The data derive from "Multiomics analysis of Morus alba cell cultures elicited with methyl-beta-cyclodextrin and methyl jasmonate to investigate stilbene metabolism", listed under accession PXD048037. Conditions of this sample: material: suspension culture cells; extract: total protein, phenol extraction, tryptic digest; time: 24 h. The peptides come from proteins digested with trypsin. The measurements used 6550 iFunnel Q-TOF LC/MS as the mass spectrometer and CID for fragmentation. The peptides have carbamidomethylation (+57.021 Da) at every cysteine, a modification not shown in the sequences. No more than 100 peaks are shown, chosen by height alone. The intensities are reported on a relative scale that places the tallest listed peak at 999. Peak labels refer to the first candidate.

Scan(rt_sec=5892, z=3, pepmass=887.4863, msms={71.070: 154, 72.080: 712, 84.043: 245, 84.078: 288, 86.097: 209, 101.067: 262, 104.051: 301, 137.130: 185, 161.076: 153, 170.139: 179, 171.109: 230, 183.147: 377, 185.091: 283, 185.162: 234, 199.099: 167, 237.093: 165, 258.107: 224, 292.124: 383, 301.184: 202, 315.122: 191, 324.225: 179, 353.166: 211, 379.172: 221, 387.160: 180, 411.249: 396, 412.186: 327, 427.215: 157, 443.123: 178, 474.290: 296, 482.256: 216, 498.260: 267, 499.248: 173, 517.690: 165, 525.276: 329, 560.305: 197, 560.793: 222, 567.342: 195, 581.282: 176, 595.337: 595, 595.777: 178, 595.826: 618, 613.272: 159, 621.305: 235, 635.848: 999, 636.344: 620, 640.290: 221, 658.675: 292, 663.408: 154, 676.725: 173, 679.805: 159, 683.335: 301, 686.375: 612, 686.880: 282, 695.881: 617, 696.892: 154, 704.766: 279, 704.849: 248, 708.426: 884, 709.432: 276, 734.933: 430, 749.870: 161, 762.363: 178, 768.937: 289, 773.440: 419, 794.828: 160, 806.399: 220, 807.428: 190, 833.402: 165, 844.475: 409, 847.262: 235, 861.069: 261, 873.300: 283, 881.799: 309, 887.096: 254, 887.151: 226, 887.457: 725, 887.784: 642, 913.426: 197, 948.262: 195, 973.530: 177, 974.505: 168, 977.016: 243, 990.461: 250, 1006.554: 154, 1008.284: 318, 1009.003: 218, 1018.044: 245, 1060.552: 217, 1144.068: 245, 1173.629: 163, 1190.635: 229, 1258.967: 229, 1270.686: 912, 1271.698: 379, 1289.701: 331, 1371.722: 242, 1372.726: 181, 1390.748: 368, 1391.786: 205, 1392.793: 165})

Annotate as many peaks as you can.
[(72.080, "V immonium"), (84.043, "E-18 immonium"), (86.097, "L/I immonium"), (185.091, "b2"), (258.107, "internal-ADA"), (324.225, "internal-PLL"), (427.215, "internal-PLSE"), (474.290, "y4"), (482.256, "b5"), (595.337, "b6"), (635.848, "y12^2+"), (636.344, "y12^2+ isotope"), (686.375, "y13^2+"), (686.880, "y13^2+ isotope"), (708.426, "b7"), (709.432, "b7 isotope"), (773.440, "y7"), (844.475, "y8"), (881.799, "precursor-17^3+"), (973.530, "y9"), (977.016, "y19^2+"), (1060.552, "y10"), (1173.629, "y11"), (1190.635, "b12"), (1270.686, "y12"), (1271.698, "y12 isotope"), (1289.701, "b13"), (1371.722, "y13"), (1372.726, "y13 isotope"), (1390.748, "b14")]

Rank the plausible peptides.
SPSPLLLPAQDAVTPLSEADAIDLVK (near certain)

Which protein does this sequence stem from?
Proteasome subunit beta (L484_022430, W9QSD8, Morus notabilis), residues 161 to 186.

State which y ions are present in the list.
y4, y7, y8, y9, y10, y11, y12, y13 and y19.